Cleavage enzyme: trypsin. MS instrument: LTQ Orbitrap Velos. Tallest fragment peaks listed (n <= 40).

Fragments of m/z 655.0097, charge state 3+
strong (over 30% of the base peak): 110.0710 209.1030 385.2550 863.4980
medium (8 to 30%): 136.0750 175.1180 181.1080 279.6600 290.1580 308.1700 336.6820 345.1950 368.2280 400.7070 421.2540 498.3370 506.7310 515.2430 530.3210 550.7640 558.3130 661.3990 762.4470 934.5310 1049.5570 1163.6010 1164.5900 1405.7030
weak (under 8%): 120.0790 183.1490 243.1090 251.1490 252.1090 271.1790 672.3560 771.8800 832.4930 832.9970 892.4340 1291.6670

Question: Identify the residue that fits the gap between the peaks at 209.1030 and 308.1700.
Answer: The residue mass of valine (V) is 99.0684, which matches the gap of 99.0670.

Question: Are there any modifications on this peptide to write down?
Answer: No, there is none to report.

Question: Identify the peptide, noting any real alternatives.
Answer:
1) HAVLHNQNDATTYLPLR [near certain]

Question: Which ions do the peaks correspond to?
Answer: 110.0710 -> H immonium, 136.0750 -> Y immonium, 175.1180 -> y1, 181.1080 -> a2, 209.1030 -> b2, 243.1090 -> NQ internal, 251.1490 -> LH internal, 252.1090 -> HN internal, 271.1790 -> y2-17, 279.6600 -> b5^2+, 290.1580 -> b3-18, 308.1700 -> b3, 336.6820 -> b6^2+, 368.2280 -> y3-17, 385.2550 -> y3, 400.7070 -> b7^2+, 421.2540 -> b4, 498.3370 -> y4, 506.7310 -> b9-17^2+, 515.2430 -> b9^2+, 530.3210 -> a5, 550.7640 -> b10^2+, 558.3130 -> b5, 661.3990 -> y5, 672.3560 -> b6, 762.4470 -> y6, 771.8800 -> y13^2+, 863.4980 -> y7, 934.5310 -> y8, 1049.5570 -> y9, 1163.6010 -> y10, 1291.6670 -> y11, 1405.7030 -> y12

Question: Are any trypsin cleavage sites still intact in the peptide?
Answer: No, none.

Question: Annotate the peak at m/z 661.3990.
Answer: Peak m/z 661.3990 -> y5: the last 5 residues (YLPLR), charge 1+.

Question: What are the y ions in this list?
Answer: y1, y3, y4, y5, y6, y7, y8, y9, y10, y11, y12 and y13.